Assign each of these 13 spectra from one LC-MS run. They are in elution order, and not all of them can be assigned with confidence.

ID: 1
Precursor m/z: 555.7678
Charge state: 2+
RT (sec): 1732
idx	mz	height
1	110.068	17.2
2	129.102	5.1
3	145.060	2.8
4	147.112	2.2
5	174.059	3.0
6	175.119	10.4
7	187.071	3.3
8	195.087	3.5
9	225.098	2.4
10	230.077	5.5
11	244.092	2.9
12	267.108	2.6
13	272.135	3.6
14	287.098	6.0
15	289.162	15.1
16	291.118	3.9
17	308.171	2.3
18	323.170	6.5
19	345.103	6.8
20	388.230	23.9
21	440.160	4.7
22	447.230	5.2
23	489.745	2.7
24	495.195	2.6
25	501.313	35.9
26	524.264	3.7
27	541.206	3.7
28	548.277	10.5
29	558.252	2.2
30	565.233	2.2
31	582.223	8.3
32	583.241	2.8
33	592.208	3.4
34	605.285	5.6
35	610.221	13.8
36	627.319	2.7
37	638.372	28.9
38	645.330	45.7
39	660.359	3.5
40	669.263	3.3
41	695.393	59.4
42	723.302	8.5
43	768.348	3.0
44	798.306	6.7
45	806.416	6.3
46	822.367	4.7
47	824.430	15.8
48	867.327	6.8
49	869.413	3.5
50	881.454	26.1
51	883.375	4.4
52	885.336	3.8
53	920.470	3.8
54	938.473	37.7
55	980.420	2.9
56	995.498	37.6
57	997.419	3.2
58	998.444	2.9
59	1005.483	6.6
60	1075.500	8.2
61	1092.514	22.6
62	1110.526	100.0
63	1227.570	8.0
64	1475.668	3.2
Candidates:
* N(+0.98)GGGEGHLVNR, probability 0.99
Explained intensity: 66%; Backbone bonds with an ion: 10 of 10; Protein: DUF4795 domain-containing protein (g.27943, A0A1B6ENX7); Neutral mass: 1109.521 Da; Stretches of unproven order: none
Peak annotations: parent (1110.526), y6 (695.393), y9 (938.473), y10 (995.498), y4 (501.313), y5 (638.372), y8 (881.454), y3 (388.230), y7 (824.430), y2 (289.162), b7 (610.221), y1 (175.119), b8 (723.302), a7 (582.223), b4 (287.098), b3 (230.077), b9 (822.367), y9-H2O (920.470), y2-NH3 (272.135), GH internal (195.087), b7-H2O (592.208), GE internal (187.071), GGE internal (244.092), a2 (145.060), y10-NH3++ (489.745), GHL internal (308.171)

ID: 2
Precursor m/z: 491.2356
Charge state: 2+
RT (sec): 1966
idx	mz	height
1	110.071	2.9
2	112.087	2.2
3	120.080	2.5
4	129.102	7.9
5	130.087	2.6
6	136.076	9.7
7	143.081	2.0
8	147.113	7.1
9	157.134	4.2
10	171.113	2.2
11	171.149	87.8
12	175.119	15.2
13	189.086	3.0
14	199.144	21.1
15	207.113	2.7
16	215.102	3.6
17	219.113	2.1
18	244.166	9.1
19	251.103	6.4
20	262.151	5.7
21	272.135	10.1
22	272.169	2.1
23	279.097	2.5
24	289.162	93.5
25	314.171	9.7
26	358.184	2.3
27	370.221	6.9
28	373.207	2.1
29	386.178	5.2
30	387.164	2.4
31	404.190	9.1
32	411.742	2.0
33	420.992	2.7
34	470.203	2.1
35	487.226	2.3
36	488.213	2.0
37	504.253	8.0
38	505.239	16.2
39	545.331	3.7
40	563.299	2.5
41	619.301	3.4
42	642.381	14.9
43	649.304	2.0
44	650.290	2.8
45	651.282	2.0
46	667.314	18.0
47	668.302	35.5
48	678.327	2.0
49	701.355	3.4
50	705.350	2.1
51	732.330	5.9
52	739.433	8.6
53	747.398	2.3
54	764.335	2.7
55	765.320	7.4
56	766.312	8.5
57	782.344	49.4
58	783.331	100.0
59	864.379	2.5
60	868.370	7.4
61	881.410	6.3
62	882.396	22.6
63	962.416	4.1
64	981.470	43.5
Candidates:
* VVDYTN(+0.98)NR, probability 0.99
Explained intensity: 69%; Backbone bonds with an ion: 7 of 7; Neutral mass: 980.457 Da; Stretches of unproven order: none
Peak annotations: y6 (783.331), y2 (289.162), a2 (171.149), parent (981.470), y5 (668.302), y7 (882.396), b2 (199.144), y4 (505.239), y1 (175.119), y2-NH3 (272.135), b3 (314.171), imm. Y (136.076), y3 (404.190), y6-H2O (765.320), DY-CO internal (251.103), y3-H2O (386.178), VD internal (215.102), y5-H2O (650.290), y7-H2O (864.379), DY internal (279.097), y3-NH3 (387.164), y4-H2O (487.226), imm. R-NH3 (112.087), y5-NH3 (651.282), y4-NH3 (488.213)

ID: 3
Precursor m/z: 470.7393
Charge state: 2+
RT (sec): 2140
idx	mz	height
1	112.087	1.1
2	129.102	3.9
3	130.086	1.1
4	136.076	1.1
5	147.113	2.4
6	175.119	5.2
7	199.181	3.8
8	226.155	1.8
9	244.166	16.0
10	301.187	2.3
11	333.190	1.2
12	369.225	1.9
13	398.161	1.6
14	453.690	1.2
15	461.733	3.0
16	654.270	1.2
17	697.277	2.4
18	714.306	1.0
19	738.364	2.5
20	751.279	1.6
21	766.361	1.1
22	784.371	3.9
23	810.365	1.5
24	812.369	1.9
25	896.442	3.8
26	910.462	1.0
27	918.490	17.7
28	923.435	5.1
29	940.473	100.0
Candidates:
* LITEEASR with a sodium ion in place of a proton (+21.982 Da); the site is not settled, probability 0.40
* none of these, probability 0.60
Neutral mass: 939.464 Da
Peak annotations: parent (940.473), y1 (175.119), a2 (199.181), parent-H2O++ (461.733), a7 (738.364), y6-NH3 (697.277), y7-NH3 (810.365), y3 (333.190), imm. R-NH3 (112.087), b7 (766.361), y6 (714.306)

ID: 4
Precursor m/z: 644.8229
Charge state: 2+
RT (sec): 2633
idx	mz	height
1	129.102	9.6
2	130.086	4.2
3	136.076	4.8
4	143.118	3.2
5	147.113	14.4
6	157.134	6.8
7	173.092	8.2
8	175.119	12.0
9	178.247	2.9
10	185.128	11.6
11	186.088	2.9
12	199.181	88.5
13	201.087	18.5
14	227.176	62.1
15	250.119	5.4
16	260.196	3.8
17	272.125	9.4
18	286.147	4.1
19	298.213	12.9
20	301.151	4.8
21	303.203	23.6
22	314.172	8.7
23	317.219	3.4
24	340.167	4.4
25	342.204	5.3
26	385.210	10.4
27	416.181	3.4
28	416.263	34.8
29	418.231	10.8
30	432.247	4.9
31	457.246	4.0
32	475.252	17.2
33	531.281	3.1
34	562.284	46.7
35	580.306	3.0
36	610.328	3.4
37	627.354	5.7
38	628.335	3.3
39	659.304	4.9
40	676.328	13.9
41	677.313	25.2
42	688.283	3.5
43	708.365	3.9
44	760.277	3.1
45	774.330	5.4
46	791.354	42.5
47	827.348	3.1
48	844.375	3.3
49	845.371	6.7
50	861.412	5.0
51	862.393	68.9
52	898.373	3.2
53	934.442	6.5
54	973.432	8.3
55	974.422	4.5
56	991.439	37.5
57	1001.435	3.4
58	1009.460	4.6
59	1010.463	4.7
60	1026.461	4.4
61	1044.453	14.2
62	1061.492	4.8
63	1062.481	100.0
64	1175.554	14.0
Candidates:
* ILAEANN(+0.98)SGDGVK, probability 0.65
* ILAEAN(+0.98)NSGDGVK, probability 0.30
The doubt is over which residue is modified.
Neutral mass: 1287.631 Da
Peak annotations, assuming the first: y11 (1062.481), a2 (199.181), y9 (862.393), b2 (227.176), y6 (562.284), y8 (791.354), y10 (991.439), y7 (677.313), y3 (303.203), AE internal (201.087), y5 (475.252), y1 (147.113), y11-H2O (1044.453), y12 (1175.554), b3 (298.213), LA internal (185.128), y4 (418.231), LAEA internal (385.210), y1-H2O (129.102), AEA internal (272.125), LAE internal (314.172), y10-H2O (973.432), AE-CO internal (173.092), LA-CO internal (157.134), y9-NH3 (845.371), y8-NH3 (774.330), y7-H2O (659.304), y1-NH3 (130.086), y5-H2O (457.246), y9-H2O (844.375), AN internal (186.088)

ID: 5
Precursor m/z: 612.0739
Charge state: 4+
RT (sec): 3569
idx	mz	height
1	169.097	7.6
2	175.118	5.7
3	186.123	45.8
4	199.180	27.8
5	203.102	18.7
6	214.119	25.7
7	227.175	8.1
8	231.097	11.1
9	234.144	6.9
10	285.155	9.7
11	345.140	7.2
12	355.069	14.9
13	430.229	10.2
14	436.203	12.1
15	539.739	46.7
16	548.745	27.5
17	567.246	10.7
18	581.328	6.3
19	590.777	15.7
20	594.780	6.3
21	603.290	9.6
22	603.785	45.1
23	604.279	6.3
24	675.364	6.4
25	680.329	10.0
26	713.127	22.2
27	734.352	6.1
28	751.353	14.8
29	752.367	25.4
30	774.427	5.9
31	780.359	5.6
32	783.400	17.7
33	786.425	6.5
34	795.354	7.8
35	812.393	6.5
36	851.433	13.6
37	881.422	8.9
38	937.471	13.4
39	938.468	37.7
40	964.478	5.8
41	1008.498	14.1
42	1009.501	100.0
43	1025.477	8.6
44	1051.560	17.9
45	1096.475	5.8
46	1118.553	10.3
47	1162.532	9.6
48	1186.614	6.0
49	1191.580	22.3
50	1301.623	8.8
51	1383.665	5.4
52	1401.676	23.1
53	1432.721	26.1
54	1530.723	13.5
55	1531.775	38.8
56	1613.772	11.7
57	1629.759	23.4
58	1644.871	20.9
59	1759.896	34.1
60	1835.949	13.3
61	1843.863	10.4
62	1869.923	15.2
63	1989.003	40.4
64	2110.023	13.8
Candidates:
* IITETQDIVLQH(+57.02)QTHINEQK, probability 0.30
* IITETQDIVLQHQTH(+57.02)INEQK, probability 0.10
* none of these, probability 0.60
The doubt is over which residue is modified.
Neutral mass: 2444.266 Da
Peak annotations, assuming the first: y16 (1989.003), y12 (1531.775), y14 (1759.896), a2 (199.180), y11 (1432.721), y9 (1191.580), y13 (1644.871), y7-H2O (851.433), y10-H2O (1301.623), b2 (227.175), TQD internal (345.140)

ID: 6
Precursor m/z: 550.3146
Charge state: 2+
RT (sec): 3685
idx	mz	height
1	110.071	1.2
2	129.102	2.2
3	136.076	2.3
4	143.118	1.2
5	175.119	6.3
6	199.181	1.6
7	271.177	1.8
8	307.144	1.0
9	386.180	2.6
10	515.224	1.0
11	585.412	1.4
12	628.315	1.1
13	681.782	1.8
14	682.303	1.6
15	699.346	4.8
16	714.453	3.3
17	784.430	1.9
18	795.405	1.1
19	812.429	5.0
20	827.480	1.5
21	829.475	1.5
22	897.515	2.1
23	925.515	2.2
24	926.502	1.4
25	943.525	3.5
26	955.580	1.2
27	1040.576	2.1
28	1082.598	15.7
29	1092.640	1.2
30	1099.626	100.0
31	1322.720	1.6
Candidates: not identified
Neutral mass: 1098.615 Da

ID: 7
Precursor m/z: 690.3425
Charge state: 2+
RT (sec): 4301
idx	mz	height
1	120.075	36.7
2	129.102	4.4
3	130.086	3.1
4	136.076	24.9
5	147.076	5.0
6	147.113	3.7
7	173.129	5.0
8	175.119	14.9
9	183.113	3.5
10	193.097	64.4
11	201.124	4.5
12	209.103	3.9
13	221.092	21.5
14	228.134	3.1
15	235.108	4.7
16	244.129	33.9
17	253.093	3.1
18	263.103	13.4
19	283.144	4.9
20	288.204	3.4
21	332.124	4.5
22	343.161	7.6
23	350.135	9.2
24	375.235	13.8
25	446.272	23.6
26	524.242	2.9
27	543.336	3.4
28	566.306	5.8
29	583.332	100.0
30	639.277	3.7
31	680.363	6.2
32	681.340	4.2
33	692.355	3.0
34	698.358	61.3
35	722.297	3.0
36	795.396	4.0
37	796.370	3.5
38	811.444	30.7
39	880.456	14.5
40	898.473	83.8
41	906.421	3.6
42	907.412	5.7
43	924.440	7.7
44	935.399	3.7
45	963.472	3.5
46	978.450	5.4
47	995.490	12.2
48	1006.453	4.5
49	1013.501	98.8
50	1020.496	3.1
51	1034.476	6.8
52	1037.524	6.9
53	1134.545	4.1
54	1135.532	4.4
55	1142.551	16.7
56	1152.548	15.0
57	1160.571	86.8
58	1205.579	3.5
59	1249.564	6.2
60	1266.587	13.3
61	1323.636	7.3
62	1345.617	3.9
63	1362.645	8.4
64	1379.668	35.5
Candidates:
* LNDLEDALQQAK, carrying a sodium ion in place of a proton (+21.982 Da) at an undetermined site, probability 0.40
* none of these, probability 0.60
Neutral mass: 1378.670 Da
Peak annotations: y10 (1152.548), y11 (1266.587), y8 (924.440), b3 (343.161), y9 (1037.524), b9 (1034.476), y11-NH3 (1249.564), y8-NH3 (907.412), y2-NH3 (201.124), y1-H2O (129.102), y10-NH3 (1135.532), parent-H2O++ (681.340), y10-H2O (1134.545), y7 (795.396), y1 (147.113), b8 (906.421), b2 (228.134), y9-NH3 (1020.496), y1-NH3 (130.086), b6 (722.297)

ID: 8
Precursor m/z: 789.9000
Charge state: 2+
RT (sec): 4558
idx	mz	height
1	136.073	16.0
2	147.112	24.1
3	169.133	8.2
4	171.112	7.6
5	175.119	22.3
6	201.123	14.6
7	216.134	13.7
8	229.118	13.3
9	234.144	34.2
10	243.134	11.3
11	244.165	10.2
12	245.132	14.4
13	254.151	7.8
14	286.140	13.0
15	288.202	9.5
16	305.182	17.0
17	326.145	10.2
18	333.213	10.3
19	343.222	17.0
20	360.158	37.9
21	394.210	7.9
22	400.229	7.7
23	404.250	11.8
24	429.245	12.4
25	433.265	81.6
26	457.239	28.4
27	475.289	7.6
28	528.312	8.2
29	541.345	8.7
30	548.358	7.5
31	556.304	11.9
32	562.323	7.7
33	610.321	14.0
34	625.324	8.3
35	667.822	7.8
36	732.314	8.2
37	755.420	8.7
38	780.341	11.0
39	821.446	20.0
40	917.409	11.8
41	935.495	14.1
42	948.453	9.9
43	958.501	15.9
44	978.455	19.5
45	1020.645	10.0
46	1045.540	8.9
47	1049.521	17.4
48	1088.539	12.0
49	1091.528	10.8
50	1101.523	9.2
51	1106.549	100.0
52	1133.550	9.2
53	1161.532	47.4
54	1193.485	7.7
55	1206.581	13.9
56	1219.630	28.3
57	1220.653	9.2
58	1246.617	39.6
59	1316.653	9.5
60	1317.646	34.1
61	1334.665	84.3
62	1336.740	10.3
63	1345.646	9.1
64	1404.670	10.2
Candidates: unassigned
Neutral mass: 1577.785 Da

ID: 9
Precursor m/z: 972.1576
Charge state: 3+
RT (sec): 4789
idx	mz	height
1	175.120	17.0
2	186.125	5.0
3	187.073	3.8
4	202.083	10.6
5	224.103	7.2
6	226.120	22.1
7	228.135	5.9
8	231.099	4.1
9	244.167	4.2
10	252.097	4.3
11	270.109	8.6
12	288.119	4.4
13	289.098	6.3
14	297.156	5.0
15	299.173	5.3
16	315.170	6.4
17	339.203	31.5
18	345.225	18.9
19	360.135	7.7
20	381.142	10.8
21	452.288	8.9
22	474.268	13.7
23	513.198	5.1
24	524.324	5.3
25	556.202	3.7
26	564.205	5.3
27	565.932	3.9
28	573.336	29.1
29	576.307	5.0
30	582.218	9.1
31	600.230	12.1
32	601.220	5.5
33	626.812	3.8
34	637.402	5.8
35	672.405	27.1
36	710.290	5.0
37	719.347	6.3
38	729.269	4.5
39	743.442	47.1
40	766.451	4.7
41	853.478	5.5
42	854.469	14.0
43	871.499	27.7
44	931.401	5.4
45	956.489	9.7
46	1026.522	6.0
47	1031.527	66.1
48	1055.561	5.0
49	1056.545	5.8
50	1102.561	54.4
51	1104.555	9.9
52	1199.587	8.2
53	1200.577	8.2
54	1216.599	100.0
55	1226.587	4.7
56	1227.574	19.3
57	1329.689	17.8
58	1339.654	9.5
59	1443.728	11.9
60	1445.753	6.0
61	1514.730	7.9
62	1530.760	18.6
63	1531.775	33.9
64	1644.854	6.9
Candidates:
* EGTENSQGKPQLISNINAC(+57.02)QAVVEAVR as its M+2 isotope, probability 0.99
Explained intensity: 78%; Backbone bonds with an ion: 17 of 26; Protein: T-complex protein 1 subunit eta (g.26157, A0A1B6F0B1); Neutral mass: 2913.451 Da (M+2 peak); Stretches of unproven order: E1-G2, E4-G8, P10-I13, A25-V26
Peak annotations: y11 (1216.599), y9 (1031.527), y10 (1102.561), y7 (743.442), y14 M+1 (1531.775), PQL internal (339.203), y5 (573.336), y8 (871.499), y6 (672.405), PQ internal (226.120), y3 (345.225), y14 (1530.760), y12 (1329.689), y1 (175.120), y8-NH3 (854.469), y4 (474.268), b6-H2O (600.230), y13 (1443.728), NS internal (202.083), PQLI internal (452.288), b3-H2O (270.109), y11-NH3 (1199.587), AC(+57.02)Q internal (360.135), C(+57.02)Q internal (289.098), NI internal (228.135), y8-H2O (853.478), b6-NH3 (601.220), b9 (931.401), INA internal (299.173), b5-H2O (513.198), GK internal (186.125), y19++ (1055.561), b7-NH3 (729.269), b3 (288.119), TE internal (231.099), b2 (187.073)

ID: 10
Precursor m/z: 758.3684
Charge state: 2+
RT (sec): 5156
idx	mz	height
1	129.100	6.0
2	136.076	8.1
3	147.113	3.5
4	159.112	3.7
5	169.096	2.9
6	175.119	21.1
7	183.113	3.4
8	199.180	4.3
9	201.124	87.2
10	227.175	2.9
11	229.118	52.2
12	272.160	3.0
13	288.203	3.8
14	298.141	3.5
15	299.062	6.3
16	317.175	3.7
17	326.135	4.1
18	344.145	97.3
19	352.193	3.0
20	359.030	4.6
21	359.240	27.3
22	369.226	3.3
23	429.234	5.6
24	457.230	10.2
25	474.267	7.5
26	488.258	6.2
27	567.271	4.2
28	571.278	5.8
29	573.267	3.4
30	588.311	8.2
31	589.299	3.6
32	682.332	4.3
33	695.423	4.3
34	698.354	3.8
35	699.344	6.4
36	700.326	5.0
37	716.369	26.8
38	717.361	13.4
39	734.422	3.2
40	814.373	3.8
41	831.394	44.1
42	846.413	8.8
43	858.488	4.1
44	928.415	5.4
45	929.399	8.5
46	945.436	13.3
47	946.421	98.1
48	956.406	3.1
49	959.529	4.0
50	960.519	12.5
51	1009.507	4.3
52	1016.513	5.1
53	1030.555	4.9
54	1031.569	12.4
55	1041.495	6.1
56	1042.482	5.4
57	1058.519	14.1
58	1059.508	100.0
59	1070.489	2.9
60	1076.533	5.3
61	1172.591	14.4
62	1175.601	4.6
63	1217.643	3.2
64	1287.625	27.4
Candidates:
* DIDILN(+0.98)DQNDALR, probability 0.99
Explained intensity: 76%; Backbone bonds with an ion: 11 of 12; Protein: Uncharacterized protein (g.37650, A0A1B6GP07); Neutral mass: 1514.722 Da; Stretches of unproven order: D1-I2
Peak annotations: y9 (1059.508), y8 (946.421), b3 (344.145), a2 (201.124), b2 (229.118), y7 (831.394), y11 (1287.625), y3 (359.240), y6 (716.369), y1 (175.119), y10 (1172.591), b4 (457.230), y8-NH3 (929.399), y5 (588.311), y4 (474.267), y6-NH3 (699.344), y9-H2O (1041.495), y5-NH3 (571.278), a4 (429.234), IL-CO internal (199.180), b3-H2O (326.135), y6-H2O (698.354), y7-NH3 (814.373), y2 (288.203), IL internal (227.175)

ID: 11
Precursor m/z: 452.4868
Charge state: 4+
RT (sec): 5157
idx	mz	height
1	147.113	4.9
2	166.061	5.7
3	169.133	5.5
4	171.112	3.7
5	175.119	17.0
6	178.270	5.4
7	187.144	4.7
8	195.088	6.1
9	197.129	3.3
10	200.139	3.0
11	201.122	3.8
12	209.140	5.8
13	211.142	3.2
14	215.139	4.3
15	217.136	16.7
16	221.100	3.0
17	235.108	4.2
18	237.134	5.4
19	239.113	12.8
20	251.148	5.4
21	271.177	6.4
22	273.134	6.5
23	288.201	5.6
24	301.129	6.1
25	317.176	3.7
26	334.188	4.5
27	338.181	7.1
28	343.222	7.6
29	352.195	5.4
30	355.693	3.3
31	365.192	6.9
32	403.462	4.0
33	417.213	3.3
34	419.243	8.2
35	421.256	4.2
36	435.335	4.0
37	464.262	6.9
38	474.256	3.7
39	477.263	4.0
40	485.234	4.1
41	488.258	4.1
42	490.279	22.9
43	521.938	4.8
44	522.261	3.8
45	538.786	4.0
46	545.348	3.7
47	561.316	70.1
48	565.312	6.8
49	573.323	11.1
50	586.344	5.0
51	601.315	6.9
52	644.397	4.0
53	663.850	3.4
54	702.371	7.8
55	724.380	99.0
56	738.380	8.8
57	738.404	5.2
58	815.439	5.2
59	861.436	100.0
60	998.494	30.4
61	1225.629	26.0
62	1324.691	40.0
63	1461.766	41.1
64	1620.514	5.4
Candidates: unidentified
Neutral mass: 1805.918 Da

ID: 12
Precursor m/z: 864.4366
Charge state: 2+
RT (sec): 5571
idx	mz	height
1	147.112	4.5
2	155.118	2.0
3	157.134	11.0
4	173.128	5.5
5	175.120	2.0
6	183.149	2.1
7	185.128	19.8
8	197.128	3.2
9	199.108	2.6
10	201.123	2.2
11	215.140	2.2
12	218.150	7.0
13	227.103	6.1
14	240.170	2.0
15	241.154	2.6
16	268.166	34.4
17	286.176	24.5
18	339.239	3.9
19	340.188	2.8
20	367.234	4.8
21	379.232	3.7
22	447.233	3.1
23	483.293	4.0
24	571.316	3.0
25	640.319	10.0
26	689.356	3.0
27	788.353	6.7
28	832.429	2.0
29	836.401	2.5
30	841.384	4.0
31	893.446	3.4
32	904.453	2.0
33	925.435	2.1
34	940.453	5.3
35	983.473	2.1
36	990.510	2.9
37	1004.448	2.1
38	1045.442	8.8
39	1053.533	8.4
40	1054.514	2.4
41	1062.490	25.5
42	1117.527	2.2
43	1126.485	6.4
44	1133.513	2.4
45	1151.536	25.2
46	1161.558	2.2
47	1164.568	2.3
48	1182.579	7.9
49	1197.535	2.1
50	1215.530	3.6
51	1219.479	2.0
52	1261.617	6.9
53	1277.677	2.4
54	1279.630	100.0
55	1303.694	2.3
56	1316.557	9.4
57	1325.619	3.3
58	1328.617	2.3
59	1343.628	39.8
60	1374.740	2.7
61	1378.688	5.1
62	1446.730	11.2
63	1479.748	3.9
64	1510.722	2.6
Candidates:
* ALTVPELVQQM(+15.99)FDAK with a sodium ion in place of a proton (+21.982 Da) (unlocalised), probability 0.90
Protein: Tubulin beta chain (g.28965, A0A1B6FQ04); Neutral mass: 1726.859 Da
Peak annotations: y11-CH4SO (1279.630), y11 (1343.628), b3-H2O (268.166), b3 (286.176), b2 (185.128), b13-CH4SO (1446.730), a2 (157.134), y9-CH4SO (1053.533), y10-CH4SO (1182.579), y2 (218.150), y8-CH4SO (940.453), b4-H2O (367.234), y1 (147.112), y7-CH4SO (841.384), y13-CH4SO (1479.748), y11-H2O (1325.619), PEL internal (340.188), b13 (1510.722), y2-NH3 (201.123), y9 (1117.527), y8 (1004.448)

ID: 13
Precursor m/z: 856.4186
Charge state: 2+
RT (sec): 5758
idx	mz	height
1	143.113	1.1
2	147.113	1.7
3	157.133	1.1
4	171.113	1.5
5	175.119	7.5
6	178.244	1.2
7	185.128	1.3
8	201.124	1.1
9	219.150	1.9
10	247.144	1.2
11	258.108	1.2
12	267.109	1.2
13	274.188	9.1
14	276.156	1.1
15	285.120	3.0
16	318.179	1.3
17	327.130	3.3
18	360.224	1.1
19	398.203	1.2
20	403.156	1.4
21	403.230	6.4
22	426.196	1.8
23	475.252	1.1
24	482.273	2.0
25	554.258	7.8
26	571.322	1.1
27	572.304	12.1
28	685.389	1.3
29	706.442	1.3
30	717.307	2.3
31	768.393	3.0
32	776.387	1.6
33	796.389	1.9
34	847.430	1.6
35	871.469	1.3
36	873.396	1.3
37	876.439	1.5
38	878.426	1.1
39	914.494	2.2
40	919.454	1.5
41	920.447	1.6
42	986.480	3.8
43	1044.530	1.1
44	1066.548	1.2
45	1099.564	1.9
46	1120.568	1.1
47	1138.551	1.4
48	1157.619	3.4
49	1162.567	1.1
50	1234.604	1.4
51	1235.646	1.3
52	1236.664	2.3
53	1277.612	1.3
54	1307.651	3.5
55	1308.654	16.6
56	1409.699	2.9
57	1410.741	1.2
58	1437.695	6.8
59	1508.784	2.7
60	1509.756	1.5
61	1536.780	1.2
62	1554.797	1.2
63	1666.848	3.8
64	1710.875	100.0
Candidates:
* NSTYFVEWIPN(+0.98)NVK, probability 0.85
* none of these, probability 0.15
Explained intensity: 9%; Backbone bonds with an ion: 7 of 13; Neutral mass: 1710.823 Da; Stretches of unproven order: N1-T3, Y4-E7, N12-V13
Peak annotations: y5 (572.304), b3-H2O (285.120), y11 (1409.699), y1 (147.113), y7 (871.469), y6 (685.389), y3 (360.224), y4 (475.252)

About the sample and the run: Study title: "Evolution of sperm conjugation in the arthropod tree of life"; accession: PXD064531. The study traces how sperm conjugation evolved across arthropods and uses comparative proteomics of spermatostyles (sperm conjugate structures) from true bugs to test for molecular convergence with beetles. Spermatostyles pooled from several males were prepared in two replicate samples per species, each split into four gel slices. Recorded for this sample: organism: Cuerna striata; material: spermatostyles (pooled from several males); extract: SDS-PAGE gel slice, in-gel tryptic digest; fraction: gel slice 2. Peptides were produced with trypsin as the protease. Data were collected on Orbitrap Fusion Lumos.